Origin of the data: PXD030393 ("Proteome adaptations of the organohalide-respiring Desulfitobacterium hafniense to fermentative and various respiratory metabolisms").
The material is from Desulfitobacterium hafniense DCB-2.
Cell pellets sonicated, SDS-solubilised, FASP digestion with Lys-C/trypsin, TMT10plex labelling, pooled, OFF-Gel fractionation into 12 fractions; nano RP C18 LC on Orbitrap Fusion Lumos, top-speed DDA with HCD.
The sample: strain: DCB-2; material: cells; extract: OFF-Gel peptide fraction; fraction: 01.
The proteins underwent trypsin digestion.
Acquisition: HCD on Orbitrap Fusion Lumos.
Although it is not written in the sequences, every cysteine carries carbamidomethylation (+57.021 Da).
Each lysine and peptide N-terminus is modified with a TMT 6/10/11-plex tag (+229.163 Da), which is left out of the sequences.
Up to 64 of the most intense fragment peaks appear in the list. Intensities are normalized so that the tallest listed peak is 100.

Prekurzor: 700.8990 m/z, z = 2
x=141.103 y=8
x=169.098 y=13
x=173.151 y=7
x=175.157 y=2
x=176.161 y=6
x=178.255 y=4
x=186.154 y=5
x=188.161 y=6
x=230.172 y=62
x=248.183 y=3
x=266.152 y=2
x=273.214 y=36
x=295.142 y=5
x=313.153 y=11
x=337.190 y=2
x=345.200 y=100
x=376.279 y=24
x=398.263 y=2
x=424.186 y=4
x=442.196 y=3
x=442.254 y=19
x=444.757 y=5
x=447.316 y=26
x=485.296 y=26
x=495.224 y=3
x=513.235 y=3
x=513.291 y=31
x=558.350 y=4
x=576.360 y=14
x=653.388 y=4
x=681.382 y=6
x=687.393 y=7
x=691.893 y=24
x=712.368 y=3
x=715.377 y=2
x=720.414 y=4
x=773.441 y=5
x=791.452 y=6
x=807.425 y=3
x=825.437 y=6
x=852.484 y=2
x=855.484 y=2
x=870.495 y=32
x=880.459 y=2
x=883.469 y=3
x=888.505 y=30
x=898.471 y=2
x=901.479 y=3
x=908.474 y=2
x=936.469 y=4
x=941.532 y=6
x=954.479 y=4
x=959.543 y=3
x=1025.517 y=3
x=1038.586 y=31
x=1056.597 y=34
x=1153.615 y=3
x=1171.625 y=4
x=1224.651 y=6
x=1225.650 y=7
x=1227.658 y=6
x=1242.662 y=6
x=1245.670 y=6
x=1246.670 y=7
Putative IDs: not identified